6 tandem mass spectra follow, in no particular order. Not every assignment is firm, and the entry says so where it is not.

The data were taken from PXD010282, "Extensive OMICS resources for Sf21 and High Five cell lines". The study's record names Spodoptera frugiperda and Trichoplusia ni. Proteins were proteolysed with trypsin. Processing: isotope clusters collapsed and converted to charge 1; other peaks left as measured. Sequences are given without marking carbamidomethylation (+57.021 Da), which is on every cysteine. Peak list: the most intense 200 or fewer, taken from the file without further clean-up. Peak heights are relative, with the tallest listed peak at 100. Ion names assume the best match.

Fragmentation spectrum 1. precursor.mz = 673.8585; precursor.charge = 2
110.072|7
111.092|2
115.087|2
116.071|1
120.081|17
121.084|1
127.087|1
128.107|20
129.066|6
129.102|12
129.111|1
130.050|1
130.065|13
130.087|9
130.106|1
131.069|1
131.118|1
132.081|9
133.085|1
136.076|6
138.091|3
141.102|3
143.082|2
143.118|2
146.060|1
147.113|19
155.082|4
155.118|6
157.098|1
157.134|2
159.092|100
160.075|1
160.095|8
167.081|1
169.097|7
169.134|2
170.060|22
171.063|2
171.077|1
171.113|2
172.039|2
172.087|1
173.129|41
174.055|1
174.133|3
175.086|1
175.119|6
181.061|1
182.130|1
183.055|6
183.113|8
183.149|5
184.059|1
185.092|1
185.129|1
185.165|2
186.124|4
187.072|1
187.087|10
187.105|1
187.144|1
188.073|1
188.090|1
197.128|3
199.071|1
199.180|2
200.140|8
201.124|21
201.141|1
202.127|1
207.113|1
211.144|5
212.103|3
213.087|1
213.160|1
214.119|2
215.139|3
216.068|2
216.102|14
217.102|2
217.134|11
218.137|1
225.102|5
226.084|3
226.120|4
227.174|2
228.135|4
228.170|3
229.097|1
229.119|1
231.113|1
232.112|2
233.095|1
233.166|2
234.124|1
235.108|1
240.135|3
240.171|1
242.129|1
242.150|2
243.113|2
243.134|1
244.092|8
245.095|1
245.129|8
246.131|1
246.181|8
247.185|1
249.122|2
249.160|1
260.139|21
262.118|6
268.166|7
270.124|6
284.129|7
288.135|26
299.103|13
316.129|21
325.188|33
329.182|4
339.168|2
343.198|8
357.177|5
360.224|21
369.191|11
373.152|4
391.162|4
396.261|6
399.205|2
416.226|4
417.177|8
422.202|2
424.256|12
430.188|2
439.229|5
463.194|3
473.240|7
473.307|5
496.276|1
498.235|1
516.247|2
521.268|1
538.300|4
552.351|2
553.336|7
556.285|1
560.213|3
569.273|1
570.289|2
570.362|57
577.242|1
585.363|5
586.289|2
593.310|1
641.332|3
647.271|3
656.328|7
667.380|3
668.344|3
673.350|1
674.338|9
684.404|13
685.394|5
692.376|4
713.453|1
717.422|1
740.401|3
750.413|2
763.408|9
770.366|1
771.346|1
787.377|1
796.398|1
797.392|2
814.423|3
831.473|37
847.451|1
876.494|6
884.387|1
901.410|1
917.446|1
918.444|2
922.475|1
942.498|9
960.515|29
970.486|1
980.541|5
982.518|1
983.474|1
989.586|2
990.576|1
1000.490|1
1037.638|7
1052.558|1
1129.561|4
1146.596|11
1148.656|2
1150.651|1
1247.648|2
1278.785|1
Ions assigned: nothing assigned
Proposed peptides: unassigned

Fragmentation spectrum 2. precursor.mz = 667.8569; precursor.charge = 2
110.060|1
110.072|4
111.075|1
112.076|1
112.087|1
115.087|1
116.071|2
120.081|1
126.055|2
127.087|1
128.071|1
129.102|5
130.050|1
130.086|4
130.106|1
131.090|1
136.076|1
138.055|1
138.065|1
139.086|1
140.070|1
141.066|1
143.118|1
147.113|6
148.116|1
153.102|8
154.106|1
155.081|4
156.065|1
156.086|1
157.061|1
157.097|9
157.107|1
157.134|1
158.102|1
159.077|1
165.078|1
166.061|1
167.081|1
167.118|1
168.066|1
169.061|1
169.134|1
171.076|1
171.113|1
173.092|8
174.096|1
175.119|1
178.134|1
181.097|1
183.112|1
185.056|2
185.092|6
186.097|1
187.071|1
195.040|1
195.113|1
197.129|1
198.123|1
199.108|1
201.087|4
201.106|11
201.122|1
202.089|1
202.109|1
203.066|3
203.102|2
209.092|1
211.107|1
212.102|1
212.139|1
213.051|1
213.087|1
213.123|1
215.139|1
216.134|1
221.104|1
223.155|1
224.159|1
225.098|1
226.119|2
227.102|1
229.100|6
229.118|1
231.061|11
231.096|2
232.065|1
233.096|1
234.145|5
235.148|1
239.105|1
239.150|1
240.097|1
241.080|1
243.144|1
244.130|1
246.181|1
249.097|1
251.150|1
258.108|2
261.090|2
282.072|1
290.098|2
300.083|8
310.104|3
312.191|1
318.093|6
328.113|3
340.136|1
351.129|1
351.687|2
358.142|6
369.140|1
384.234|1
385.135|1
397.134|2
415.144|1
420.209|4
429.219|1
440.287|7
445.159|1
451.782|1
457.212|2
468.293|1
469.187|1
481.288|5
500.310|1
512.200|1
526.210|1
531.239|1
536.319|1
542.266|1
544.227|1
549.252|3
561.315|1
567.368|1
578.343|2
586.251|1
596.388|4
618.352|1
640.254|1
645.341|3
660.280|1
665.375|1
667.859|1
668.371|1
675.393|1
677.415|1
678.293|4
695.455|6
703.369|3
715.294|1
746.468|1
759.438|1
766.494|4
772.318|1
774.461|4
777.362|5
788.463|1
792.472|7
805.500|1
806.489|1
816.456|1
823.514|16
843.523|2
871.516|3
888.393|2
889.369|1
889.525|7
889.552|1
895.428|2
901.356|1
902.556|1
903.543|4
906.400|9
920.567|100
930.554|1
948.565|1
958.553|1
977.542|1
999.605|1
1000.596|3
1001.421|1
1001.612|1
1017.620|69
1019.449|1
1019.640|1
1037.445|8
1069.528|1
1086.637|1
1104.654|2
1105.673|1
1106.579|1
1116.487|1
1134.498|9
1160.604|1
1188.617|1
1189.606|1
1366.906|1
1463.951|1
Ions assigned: nothing assigned
Proposed peptides: unassigned

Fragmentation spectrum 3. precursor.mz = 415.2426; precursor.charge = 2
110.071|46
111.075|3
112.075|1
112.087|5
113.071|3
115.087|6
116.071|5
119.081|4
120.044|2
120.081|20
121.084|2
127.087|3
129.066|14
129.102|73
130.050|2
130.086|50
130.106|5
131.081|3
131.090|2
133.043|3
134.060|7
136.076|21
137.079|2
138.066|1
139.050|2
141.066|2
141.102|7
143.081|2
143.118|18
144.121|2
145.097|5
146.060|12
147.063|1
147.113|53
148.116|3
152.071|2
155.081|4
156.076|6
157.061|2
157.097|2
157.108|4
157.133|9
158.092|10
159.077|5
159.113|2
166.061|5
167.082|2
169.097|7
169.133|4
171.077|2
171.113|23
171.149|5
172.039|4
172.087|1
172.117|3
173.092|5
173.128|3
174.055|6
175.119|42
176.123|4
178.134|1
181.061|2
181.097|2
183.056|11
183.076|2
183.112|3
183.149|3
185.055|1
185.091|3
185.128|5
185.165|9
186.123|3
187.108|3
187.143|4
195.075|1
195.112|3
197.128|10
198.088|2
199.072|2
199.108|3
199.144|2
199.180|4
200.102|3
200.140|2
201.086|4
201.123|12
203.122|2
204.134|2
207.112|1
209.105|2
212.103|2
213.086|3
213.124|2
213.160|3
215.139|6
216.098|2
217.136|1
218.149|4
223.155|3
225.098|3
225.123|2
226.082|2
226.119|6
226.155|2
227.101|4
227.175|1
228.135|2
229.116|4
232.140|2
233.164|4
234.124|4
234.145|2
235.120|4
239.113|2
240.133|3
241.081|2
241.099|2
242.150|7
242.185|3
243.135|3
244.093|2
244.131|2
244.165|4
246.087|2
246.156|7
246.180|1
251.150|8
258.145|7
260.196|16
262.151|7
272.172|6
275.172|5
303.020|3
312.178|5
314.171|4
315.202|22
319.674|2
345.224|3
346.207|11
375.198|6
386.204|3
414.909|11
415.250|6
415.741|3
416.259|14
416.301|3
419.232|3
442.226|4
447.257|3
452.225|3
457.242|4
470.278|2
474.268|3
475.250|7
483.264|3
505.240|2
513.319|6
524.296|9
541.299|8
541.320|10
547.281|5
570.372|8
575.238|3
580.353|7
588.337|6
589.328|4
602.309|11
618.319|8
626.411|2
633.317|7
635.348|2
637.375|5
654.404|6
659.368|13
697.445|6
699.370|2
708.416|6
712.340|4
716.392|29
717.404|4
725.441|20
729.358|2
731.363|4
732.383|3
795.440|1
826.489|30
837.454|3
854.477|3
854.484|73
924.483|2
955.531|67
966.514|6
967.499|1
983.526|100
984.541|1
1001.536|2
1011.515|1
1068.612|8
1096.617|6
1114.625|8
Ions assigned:
147.113  y1 +K
275.172  y2 +Q
346.207  y3 +A
475.250  y4 +E
588.337  y5 +L
659.368  y6 +A
716.392  y7 +G
171.113  b2 +LG
242.150  b3 +A
129.102  y1-H2O
130.086  y1-NH3
258.145  y2-NH3
457.242  y4-H2O
699.370  y7-NH3
143.118  a2
130.106  y1-H2O isotope
131.090  y1-NH3 isotope
144.121  a2 isotope
148.116  y1 isotope
Proposed peptides:
1) LGALEAQK [high]

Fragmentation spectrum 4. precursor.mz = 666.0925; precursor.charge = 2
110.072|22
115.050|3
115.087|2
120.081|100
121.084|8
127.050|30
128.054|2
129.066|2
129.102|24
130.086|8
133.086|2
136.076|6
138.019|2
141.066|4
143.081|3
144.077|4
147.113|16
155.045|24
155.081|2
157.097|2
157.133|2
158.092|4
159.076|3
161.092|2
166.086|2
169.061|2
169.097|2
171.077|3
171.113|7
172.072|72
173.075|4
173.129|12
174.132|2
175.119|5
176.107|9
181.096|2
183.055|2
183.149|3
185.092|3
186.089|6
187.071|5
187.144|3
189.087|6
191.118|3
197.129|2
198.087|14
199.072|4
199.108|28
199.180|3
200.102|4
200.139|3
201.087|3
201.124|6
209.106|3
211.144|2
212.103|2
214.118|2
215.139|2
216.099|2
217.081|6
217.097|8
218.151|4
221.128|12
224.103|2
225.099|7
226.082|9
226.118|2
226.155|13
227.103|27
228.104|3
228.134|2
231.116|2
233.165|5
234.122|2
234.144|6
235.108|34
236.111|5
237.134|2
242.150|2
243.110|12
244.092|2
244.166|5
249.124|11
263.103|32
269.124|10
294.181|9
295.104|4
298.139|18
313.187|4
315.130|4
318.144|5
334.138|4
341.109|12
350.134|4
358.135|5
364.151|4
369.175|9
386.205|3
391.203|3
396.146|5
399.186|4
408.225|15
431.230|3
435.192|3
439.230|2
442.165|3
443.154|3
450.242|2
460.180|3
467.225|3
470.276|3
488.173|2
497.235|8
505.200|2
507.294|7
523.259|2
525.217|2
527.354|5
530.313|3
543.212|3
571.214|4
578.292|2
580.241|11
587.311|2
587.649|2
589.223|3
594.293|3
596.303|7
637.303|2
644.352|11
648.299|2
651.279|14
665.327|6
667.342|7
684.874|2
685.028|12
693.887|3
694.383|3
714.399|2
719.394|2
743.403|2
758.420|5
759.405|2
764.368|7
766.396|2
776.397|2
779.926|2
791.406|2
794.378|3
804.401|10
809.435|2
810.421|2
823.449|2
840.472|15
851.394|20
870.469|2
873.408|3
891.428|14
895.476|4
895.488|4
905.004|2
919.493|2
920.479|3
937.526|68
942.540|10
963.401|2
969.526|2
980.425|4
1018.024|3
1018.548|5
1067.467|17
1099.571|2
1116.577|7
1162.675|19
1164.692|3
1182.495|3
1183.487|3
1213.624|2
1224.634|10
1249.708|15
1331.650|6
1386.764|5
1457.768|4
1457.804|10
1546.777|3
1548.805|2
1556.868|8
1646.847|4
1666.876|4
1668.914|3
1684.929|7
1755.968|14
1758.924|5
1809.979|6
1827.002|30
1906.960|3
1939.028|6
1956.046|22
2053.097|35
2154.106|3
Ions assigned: nothing assigned
Proposed peptides: no reliable match

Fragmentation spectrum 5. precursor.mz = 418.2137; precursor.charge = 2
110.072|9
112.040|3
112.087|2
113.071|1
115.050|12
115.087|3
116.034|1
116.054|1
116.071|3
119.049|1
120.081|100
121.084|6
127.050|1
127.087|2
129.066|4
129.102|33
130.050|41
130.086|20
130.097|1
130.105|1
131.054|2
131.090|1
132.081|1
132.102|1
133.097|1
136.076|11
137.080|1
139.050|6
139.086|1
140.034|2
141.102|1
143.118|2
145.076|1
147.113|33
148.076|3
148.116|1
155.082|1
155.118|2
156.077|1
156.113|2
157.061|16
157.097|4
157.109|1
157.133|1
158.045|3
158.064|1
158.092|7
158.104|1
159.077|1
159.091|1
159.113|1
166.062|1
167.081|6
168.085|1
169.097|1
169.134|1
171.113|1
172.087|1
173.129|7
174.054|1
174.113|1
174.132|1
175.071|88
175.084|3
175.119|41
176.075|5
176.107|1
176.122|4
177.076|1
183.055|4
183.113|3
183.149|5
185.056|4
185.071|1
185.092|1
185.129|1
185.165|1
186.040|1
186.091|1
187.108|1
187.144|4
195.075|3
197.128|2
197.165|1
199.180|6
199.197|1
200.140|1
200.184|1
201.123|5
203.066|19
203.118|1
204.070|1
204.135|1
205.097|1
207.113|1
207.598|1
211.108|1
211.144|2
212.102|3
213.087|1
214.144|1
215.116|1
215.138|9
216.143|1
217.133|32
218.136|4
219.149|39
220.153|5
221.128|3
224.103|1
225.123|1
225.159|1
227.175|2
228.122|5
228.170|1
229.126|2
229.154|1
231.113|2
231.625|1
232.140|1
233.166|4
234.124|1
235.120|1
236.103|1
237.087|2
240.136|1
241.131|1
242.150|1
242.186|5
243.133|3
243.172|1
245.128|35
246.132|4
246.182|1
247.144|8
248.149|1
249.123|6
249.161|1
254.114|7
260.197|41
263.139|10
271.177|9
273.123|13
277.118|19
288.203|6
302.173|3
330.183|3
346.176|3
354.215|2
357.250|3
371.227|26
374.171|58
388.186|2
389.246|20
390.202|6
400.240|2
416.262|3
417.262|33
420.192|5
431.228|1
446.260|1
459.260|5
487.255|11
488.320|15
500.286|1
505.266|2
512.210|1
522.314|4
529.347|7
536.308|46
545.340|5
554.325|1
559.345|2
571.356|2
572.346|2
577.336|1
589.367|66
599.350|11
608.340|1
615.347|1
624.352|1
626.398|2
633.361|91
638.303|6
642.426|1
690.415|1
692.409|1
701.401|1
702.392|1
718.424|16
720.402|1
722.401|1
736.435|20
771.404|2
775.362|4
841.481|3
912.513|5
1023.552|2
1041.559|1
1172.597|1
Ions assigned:
147.113  y1 +K
260.197  y2 +L
536.308  y4 +FE
633.361  y5 +P
203.066  b2 +DS
129.102  y1-H2O
130.086  y1-NH3
242.186  y2-H2O
243.172  y2-NH3
371.227  y3-H2O
615.347  y5-H2O
185.056  b2-H2O
175.071  a2
374.171  PFE internal
390.202  FEL internal
487.255  PFEL internal
120.081  imm(F)
121.084  imm(F) isotope
148.116  y1 isotope
176.075  a2 isotope
204.070  b2 isotope
Proposed peptides:
1) DSPFELK [medium]

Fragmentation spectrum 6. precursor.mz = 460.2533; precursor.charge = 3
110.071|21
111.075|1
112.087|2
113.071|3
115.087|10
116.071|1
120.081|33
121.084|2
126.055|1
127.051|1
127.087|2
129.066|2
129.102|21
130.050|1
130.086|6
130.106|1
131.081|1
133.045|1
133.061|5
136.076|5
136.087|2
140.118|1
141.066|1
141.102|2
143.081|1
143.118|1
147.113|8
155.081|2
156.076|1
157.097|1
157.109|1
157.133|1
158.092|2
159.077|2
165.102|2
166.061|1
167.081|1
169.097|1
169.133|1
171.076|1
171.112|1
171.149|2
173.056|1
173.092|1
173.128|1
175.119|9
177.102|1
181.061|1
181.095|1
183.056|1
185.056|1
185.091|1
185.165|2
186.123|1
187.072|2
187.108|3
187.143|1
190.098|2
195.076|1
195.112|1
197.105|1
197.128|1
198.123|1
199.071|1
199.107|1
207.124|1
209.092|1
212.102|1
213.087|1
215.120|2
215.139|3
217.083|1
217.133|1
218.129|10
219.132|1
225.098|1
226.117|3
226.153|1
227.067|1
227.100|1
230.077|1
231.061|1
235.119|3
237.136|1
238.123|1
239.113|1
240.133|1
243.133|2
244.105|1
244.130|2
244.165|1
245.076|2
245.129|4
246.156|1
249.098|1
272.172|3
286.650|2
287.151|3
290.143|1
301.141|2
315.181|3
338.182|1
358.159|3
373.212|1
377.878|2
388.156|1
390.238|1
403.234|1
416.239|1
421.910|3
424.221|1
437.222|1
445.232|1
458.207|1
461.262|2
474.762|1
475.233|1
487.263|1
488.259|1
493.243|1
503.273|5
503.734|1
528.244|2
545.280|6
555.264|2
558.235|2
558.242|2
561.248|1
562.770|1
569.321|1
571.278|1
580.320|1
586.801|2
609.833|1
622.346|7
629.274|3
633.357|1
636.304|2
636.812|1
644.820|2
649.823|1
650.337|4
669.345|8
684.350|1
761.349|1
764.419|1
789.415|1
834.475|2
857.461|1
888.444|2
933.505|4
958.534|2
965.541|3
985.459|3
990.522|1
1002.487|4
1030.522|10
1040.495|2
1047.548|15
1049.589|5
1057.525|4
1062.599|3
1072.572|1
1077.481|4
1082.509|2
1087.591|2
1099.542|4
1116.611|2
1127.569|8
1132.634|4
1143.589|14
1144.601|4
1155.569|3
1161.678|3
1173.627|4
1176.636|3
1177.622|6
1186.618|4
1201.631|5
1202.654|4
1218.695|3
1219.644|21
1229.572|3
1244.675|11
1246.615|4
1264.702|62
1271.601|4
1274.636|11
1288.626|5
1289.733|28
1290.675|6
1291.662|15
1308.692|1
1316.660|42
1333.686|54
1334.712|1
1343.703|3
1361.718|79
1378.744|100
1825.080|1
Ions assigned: nothing assigned
Proposed peptides: no peptide assigned